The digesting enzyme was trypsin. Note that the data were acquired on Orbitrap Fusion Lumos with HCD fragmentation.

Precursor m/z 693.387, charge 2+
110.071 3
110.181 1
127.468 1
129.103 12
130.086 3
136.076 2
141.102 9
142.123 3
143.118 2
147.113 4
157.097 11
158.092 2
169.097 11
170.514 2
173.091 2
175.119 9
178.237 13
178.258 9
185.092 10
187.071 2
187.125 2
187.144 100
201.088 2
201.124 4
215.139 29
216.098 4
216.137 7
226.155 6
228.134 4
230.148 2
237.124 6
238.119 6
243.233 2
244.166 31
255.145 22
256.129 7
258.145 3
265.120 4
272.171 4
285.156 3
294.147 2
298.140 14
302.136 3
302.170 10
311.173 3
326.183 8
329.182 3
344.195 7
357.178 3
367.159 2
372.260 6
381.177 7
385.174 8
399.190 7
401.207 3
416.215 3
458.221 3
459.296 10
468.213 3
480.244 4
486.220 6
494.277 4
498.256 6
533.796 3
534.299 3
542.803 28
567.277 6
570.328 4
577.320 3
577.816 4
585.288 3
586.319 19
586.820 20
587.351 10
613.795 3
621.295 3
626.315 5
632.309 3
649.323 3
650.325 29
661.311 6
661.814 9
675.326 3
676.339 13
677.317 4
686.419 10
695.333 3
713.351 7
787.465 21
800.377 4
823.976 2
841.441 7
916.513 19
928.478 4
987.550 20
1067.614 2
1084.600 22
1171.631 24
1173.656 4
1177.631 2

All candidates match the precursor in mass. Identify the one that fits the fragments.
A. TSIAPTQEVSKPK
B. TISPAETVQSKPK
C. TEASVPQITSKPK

B; TISPAETVQSKPK. The number of matched b and y ions is 8 for A, 16 for B and 7 for C.

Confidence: confident
What each peak is: 129.103 -> y1-H2O; 130.086 -> y1-NH3; 141.102 -> internal PA-CO; 147.113 -> y1; 157.097 -> internal SP-CO; 169.097 -> internal PA; 173.091 -> internal AE-CO; 185.092 -> internal SP; 187.144 -> a2; 201.088 -> internal AE; 201.124 -> internal IS; 215.139 -> b2; 216.098 -> internal QS; 226.155 -> y2-H2O; 228.134 -> internal VQ; 238.119 -> internal SPA-H2O; 244.166 -> y2; 256.129 -> internal SPA; 298.140 -> internal PAE; 302.136 -> internal AET; 302.170 -> b3; 311.173 -> internal TVQ-H2O; 326.183 -> internal QSK-H2O; 329.182 -> internal TVQ; 344.195 -> internal QSK; 372.260 -> y3; 385.174 -> internal SPAE; 399.190 -> internal PAET; 416.215 -> internal TVQS; 458.221 -> internal ETVQ; 459.296 -> y4; 494.277 -> y9++; 498.256 -> internal PAETV; 533.796 -> y10-H2O++; 534.299 -> y10-H2O++ 13C; 542.803 -> y10++; 570.328 -> y5-NH3; 577.320 -> y11-H2O++; 586.319 -> y11++; 586.820 -> y11++ 13C; 587.351 -> y5; 626.315 -> internal PAETVQ; 686.419 -> y6; 787.465 -> y7; 916.513 -> y8; 987.550 -> y9; 1084.600 -> y10; 1171.631 -> y11